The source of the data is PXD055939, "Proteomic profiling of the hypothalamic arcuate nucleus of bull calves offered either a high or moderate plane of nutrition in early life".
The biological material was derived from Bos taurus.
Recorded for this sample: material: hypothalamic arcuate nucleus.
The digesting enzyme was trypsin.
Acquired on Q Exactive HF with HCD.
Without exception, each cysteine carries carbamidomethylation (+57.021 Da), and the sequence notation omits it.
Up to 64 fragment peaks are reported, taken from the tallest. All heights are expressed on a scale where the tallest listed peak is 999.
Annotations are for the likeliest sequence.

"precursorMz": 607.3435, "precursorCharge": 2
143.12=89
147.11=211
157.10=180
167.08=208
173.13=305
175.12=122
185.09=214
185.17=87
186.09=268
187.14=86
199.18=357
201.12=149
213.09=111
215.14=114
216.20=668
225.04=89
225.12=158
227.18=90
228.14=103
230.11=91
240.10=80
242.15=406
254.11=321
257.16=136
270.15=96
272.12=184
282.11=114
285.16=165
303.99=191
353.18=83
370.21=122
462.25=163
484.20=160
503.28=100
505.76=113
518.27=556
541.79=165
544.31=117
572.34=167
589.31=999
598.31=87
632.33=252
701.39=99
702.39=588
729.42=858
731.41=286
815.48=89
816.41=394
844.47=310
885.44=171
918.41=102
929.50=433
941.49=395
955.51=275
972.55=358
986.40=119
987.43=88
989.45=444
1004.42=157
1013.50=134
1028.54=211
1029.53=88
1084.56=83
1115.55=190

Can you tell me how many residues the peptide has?
Residue count: 10.

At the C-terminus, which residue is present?
The residue is lysine (K).

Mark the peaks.
- y1 +K, 147.11
- y4 +QVE, 503.28
- y5 +E, 632.33
- y6 +V, 731.41
- y7 +L, 844.47
- y8 +Q, 972.55
- b2 +IQ, 242.15
- b3 +Q, 370.21
- y8-NH3, 955.51
- y9-H2O^2, 541.79
- b2-NH3, 225.12
- b3-NH3, 353.18

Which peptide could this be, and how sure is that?
1. IQQLVEQVEK | secure
Probable co-eluting peptide: TSVQTEDDQLIAGQSAR, 3+, precursor 606.97. Ions: y1 175.12, y5 518.27, y6 589.31, y7 702.39, b9 1004.42